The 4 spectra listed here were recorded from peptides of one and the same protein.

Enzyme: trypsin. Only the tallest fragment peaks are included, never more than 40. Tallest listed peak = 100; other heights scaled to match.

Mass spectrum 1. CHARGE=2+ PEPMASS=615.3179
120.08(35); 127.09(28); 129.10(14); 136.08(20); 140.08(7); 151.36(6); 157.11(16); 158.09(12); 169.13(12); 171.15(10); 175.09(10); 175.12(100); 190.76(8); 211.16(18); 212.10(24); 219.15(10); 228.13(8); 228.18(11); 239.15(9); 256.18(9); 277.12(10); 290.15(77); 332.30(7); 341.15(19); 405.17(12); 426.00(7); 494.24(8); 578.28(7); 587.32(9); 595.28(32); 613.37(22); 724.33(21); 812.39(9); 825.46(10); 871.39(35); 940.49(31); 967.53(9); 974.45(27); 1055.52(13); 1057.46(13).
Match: RVPLFPDDDR
Estimated probability: 99%
Identified fragments:
- 175.12: y1
- 290.15: y2
- 405.17: y3
- 974.45: y8
- 256.18: b2
- 613.37: b5
- 825.46: b7
- 940.49: b8
- 1055.52: b9
- 157.11: y1-18
- 158.09: y1-17
- 239.15: b2-17
- 228.18: a2
- 120.08: immonium F

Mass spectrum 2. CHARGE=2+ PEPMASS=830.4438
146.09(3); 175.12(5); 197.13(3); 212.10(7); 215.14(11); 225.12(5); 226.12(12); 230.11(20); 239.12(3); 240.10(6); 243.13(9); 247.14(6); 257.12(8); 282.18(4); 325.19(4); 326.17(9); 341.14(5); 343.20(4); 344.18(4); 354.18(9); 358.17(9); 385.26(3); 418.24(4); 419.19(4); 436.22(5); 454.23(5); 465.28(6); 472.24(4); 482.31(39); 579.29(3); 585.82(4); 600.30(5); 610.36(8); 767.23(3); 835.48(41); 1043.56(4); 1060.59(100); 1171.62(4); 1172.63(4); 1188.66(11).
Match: ELTQQPQPQQPPLR
Estimated probability: 99%
Identified fragments:
- 175.12: y1
- 385.26: y3
- 482.31: y4
- 610.36: y5
- 835.48: y7
- 418.24: y7(2+)
- 1060.59: y9
- 1188.66: y10
- 243.13: b2
- 344.18: b3
- 472.24: b4
- 600.30: b5
- 465.28: y4-17
- 1043.56: y9-17
- 1171.62: y10-17
- 225.12: b2-18
- 326.17: b3-18
- 454.23: b4-18
- 215.14: a2
- 212.10: int(TQ-18)
- 226.12: int(QP)
- 230.11: int(TQ)
- 257.12: int(QQ)
- 325.19: int(LTQ-18)
- 343.20: int(LTQ)
- 354.18: int(QQP)
- 358.17: int(TQQ)
- 579.29: int(PQPQQ)
- 1172.63: y10-17+i

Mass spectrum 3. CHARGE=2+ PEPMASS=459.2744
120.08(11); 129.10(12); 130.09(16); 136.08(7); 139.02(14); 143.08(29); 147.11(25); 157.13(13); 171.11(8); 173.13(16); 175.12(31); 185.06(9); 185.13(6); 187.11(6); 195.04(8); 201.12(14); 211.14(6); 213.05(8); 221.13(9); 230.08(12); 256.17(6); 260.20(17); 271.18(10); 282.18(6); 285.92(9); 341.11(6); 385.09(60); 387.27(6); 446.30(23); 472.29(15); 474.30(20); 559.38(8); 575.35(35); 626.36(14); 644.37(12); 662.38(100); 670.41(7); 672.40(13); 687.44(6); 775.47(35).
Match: AALSTSVLR
Estimated probability: 99%
Identified fragments:
- 175.12: y1
- 387.27: y3
- 474.30: y4
- 575.35: y5
- 662.38: y6
- 775.47: y7
- 143.08: b2
- 256.17: b3
- 271.18: y2-17
- 644.37: y6-18
- 157.13: int(AL-28)
- 173.13: int(LS-28)
- 185.13: int(AL)
- 187.11: int(SV)
- 201.12: int(LS)

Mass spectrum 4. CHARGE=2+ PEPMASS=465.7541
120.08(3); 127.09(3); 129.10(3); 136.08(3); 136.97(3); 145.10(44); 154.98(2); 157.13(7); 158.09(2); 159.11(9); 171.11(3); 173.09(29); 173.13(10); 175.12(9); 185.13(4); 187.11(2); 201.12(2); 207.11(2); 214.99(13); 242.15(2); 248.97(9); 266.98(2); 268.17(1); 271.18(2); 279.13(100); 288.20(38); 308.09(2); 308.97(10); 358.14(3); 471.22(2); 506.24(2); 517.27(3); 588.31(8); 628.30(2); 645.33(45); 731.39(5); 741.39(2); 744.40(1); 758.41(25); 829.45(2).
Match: TALGANDLR
Estimated probability: 99%
Identified fragments:
- 175.12: y1
- 288.20: y2
- 517.27: y4
- 588.31: y5
- 645.33: y6
- 758.41: y7
- 829.45: y8
- 173.09: b2
- 158.09: y1-17
- 271.18: y2-17
- 628.30: y6-17
- 741.39: y7-17
- 268.17: b3-18
- 145.10: a2
- 157.13: int(AL-28)
- 171.11: int(LG)
- 185.13: int(AL)
- 242.15: int(ALG)
- 358.14: int(GAND)

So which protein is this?
Uncharacterized protein (PTSG_01927, F2TZC9, Salpingoeca rosetta).